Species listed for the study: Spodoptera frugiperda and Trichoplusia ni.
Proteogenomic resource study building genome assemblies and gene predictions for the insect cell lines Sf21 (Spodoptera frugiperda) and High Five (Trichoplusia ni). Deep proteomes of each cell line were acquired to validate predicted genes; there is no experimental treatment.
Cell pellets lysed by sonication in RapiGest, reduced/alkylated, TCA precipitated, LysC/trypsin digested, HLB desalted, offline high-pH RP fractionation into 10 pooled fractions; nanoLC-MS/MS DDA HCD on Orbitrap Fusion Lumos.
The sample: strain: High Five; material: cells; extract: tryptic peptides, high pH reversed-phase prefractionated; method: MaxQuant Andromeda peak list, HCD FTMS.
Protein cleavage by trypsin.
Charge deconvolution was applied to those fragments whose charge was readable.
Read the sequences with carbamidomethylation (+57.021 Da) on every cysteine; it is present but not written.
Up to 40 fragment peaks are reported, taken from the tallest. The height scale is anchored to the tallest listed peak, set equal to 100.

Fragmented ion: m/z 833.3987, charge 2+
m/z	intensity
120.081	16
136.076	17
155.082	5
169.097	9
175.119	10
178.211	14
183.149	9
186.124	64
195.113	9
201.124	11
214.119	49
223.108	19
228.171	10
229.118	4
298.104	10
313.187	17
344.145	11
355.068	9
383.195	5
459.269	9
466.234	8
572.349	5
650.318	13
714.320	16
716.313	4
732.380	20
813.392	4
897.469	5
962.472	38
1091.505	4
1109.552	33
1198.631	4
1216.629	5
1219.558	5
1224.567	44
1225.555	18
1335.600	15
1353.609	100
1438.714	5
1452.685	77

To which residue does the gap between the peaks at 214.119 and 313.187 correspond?
The two peaks differ by 99.068; this matches valine (V), residue mass 99.068.

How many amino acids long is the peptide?
It has 14 residues.

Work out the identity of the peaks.
y(1)+ +R 175.12, y(4)+ +NAV 459.27, y(5)+ +L 572.35, y(6)+ +C 732.38, y(8)+ +ET 962.47, y(10)+ +DF 1224.57, y(11)+ +E 1353.61, y(12)+ +V 1452.69, b(2)+ +NV 214.12, b(3)+ +V 313.19, y(11)-H2O+ 1335.60, a(2)+ 186.12, int(VE-CO) 201.12, int(VE) 229.12, int(VED) 344.15, imm F 120.08

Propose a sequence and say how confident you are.
1. NVVEDFETCLNAVR, probability 0.99

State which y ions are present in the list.
y1, y4, y5, y6, y8, y10, y11 and y12.

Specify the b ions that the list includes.
b2 and b3.